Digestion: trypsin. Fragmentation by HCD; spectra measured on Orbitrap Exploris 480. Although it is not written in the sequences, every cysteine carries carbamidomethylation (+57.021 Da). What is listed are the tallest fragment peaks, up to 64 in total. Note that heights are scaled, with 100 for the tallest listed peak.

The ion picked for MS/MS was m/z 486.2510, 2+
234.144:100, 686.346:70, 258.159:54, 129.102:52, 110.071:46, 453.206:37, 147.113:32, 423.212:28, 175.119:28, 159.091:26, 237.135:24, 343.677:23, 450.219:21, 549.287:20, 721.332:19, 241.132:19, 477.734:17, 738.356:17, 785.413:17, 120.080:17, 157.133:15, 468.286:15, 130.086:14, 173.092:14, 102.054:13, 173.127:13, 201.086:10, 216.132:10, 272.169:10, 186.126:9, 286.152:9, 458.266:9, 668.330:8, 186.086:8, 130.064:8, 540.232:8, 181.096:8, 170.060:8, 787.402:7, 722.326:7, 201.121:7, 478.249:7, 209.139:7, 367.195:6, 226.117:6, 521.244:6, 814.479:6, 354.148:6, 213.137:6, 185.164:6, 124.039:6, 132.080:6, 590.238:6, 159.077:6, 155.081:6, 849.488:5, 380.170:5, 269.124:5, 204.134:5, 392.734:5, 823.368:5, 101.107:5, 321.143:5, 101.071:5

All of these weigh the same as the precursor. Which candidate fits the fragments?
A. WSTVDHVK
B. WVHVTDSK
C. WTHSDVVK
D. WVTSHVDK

Candidate B.

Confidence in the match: 99%
Interpreted peaks: 147.113: y1, 234.144: y2, 450.219: y4, 549.287: y5, 686.346: y6, 343.677: y6++, 785.413: y7, 286.152: b2, 423.212: b3, 738.356: b6, 129.102: y1-H2O, 130.086: y1-NH3, 216.132: y2-H2O, 668.330: y6-H2O, 258.159: a2, 477.734: precursor-NH3++, 173.127: internal-VT-CO, 201.121: internal-VT, 209.139: internal-VH-CO, 237.135: internal-VH, 453.206: internal-HVTD, 101.107: K immonium, 110.071: H immonium, 159.091: W immonium